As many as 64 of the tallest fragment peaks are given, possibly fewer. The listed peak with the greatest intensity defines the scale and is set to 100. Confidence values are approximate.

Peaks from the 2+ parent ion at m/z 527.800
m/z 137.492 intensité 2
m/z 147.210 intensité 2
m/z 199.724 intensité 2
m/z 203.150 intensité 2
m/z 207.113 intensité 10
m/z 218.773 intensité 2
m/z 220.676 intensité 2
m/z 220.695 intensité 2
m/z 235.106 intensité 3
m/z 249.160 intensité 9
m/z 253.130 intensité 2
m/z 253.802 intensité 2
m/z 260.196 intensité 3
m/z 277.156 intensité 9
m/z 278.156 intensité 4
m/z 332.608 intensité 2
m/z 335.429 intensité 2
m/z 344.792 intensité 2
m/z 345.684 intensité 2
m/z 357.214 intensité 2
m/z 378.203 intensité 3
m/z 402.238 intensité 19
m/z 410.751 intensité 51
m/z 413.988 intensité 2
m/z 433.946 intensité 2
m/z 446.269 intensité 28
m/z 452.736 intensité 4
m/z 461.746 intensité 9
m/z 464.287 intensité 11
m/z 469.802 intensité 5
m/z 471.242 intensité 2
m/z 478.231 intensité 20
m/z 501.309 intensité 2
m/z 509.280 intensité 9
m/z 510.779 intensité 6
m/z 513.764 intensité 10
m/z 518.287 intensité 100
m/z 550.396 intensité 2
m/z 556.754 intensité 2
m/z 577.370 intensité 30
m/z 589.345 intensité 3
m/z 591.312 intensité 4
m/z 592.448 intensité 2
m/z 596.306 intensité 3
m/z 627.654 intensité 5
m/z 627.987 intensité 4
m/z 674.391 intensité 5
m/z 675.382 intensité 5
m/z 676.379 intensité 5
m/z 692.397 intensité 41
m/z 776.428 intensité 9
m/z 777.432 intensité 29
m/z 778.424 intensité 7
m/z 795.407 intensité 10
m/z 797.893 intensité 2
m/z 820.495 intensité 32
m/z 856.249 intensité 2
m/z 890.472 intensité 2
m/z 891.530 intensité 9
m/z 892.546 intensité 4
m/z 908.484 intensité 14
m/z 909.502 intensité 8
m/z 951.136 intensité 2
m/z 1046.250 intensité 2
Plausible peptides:
1. YAKDIGFIK (99%)
Mods: none; Matched intensity: 50%; Organism: Homo sapiens
Peak identities: y(2) = 260.196, y(4) = 464.287, y(5) = 577.370, y(6) = 692.397, y(7) = 820.495, y(7)++ = 410.751, y(8) = 891.530, y(8)++ = 446.269, b(2) = 235.106, b(4) = 478.231, b(5) = 591.312, b(7) = 795.407, b(8) = 908.484, y(6)-H2O = 674.391, y(7)-NH3++ = 402.238, b(8)-H2O = 890.472, a(2) = 207.113, KDI internal = 357.214

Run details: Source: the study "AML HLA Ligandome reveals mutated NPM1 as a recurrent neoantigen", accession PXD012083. The specimen is from Homo sapiens. The peptides were analyzed without enzymatic digestion. Fragment ions were generated by CID.